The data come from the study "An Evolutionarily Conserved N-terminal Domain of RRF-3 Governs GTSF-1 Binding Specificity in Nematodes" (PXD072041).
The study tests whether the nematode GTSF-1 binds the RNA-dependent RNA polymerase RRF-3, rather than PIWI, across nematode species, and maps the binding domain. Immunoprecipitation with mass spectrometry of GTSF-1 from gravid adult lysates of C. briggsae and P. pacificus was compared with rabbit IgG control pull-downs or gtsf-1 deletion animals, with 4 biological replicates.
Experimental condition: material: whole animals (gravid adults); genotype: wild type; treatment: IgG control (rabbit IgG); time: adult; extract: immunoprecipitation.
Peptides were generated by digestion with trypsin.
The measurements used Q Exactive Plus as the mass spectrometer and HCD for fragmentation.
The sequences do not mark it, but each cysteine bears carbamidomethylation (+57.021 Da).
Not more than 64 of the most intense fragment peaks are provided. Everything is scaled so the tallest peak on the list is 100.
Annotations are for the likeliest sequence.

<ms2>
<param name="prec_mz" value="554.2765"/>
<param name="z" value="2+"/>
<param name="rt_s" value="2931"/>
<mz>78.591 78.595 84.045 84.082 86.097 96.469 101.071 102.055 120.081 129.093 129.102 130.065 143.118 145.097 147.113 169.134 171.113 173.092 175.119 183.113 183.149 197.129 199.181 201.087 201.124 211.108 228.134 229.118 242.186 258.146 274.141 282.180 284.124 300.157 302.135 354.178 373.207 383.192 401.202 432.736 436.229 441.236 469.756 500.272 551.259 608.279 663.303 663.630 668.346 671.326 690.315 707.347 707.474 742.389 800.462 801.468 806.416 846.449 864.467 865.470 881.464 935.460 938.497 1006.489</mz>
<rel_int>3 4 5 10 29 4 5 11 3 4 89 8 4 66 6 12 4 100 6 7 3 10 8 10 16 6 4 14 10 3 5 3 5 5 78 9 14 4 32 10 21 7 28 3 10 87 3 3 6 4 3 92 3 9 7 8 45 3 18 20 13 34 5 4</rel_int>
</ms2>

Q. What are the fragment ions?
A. 84.045 immonium E-18 | 102.055 immonium E | 120.081 immonium F | 145.097 a2 | 173.092 b2 | 175.119 y1 | 201.087 int. AE | 201.124 int. EV-28 | 211.108 int. EV-18 | 229.118 int. EV | 274.141 a3 | 284.124 b3-18 | 300.157 int. AEV | 302.135 b3 | 354.178 y6^2+ | 373.207 a4 | 383.192 b4-18 | 401.202 b4 | 436.229 y3 | 500.272 b5 | 551.259 y4 | 608.279 y5 | 690.315 y6-17 | 707.347 y6 | 806.416 y7 | 935.460 y8 | 1006.489 y9

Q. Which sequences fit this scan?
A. TAEVVGDFNR
Confidence: secure, 99%

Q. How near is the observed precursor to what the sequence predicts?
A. Against the calculated m/z of 554.2751, the error is +2.5 ppm.

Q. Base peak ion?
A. You are looking at b2 at m/z 173.092, which corresponds to the first 2 residues (TA), charge 1+.

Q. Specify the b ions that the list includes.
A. b2, b3, b4 and b5.